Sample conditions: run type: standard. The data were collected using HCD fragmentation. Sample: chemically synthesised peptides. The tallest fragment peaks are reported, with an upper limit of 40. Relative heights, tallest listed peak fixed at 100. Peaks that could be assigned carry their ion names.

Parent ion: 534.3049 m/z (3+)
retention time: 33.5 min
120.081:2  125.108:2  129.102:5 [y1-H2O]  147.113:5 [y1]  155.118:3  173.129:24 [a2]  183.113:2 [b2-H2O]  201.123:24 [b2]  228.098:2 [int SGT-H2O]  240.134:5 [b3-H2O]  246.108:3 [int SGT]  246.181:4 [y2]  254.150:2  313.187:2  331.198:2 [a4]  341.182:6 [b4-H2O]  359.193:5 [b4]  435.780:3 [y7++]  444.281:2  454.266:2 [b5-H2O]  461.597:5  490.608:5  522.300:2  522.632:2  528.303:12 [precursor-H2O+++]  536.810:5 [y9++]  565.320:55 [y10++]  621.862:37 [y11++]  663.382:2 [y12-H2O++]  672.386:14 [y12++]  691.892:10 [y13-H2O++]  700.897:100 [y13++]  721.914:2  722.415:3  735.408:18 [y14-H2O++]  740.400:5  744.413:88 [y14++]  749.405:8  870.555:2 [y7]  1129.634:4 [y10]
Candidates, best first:
1. LSGTLGSDNLRLQVK: confident
Molecular formula: C68H121N21O23
Error: -1.0 ppm
Intensity explained: 91%
Order not shown by the fragments: S7-D8, N9-Q13